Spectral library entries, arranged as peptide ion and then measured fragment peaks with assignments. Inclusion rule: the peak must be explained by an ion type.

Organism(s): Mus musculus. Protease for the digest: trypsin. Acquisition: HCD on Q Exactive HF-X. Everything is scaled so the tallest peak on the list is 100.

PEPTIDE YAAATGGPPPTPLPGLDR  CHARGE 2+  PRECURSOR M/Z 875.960
136.076 / 49 <Y immonium>
155.081 / 16 <GP internal>
175.119 / 44 <y1>
207.113 / 19 <a2>
235.107 / 50 <b2>
290.146 / 11 <y2>
306.144 / 63 <b3>
349.187 / 13 <a4>
377.183 / 12 <b4>
393.216 / 11 <PPPT internal>
531.801 / 58 <y10^2+>
557.304 / 76 <y5>
574.259 / 20 <b7-H2O>
580.327 / 94 <y11^2+>
767.440 / 58 <y7>
965.542 / 44 <y9>
1062.592 / 72 <y10>
1159.646 / 100 <y11>
1216.664 / 44 <y12>
1273.689 / 77 <y13>
1374.739 / 47 <y14>
Reliability: confident

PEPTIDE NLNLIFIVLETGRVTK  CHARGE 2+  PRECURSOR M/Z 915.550
129.103 / 100 <y1-H2O>
147.113 / 27 <y1>
199.181 / 31 <LI-CO internal>
200.140 / 35 <a2>
201.125 / 20 <VT internal>
227.177 / 19 <LI internal>
228.135 / 85 <b2>
341.221 / 15 <LNL internal>
342.175 / 46 <b3>
455.261 / 73 <b4>
568.351 / 15 <b5>
661.399 / 19 <y6>
790.443 / 19 <y7>
903.534 / 28 <y8>
1002.594 / 40 <y9>
1115.681 / 34 <y10>
1262.754 / 85 <y11>
1375.836 / 28 <y12>
Reliability: confident

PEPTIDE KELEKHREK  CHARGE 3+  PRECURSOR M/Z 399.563
84.045 / 5 <E-H2O immonium>
84.081 / 100 <K-NH3 immonium>
86.097 / 3 <L/I immonium>
110.072 / 75 <H immonium>
129.103 / 52 <y1-H2O>
130.087 / 6 <y1-NH3>
147.113 / 6 <y1>
240.135 / 7 <b2-H2O>
285.162 / 9 <y4^2+>
393.888 / 30 <precursor-NH3^3+>
432.259 / 5 <y3>
470.271 / 9 <y7^2+>
525.789 / 15 <b8^2+>
534.795 / 26 <y8^2+>
569.316 / 13 <y4>
697.413 / 3 <y5>
826.452 / 1 <y6>
Reliability: confident